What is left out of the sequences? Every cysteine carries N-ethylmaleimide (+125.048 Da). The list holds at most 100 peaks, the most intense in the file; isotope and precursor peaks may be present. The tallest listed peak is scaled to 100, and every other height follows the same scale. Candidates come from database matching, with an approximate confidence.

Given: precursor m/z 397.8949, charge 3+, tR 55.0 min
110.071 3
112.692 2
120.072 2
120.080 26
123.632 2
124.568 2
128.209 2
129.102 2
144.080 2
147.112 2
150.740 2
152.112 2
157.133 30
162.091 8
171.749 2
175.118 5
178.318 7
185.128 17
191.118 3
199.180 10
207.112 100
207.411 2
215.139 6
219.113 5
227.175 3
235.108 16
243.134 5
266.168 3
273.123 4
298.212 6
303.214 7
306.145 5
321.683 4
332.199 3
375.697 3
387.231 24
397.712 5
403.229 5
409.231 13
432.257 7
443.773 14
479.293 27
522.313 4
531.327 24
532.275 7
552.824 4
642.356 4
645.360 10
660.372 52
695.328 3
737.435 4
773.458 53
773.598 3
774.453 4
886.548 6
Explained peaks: y1 147.112 | y2 303.214 | y2^2 152.112 | y3 432.257 | y4 531.327 | y4^2 266.168 | y5 660.372 | y6 773.458 | y6^2 387.231 | y7 886.548 | y7^2 443.773 | y8^2 479.293 | y9^2 552.824 | b2 235.108 | b3 306.145 | y1-H2O 129.102 | y5-H2O 642.356 | y5-H2O^2 321.683 | a2 207.112 | int(AL-CO) 157.133 | int(AL) 185.128 | int(FA-CO) 191.118 | int(LL-CO) 199.180 | int(LE-CO) 215.139 | int(FA) 219.113 | int(LL) 227.175 | int(LE) 243.134 | int(ALL) 298.212 | int(FAL) 332.199 | immonium F 120.080
Putative peptide: SFALLEVERK
Confidence: very strong
PTMs: none
Chemical formula: C54H90N14O16
Monoisotopic mass: 1190.6659 Da
Share of listed intensity explained: 82%
Measured neutral mass: 1190.663 Da

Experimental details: Organisms in this study: Yarrowia lipolytica and Rhodotorula toruloides. The sample: strain: IFO0880; material: cells; method: label-free data-dependent acquisition, Orbitrap Fusion Lumos. Proteolytic enzyme: trypsin. Ions fragmented via HCD.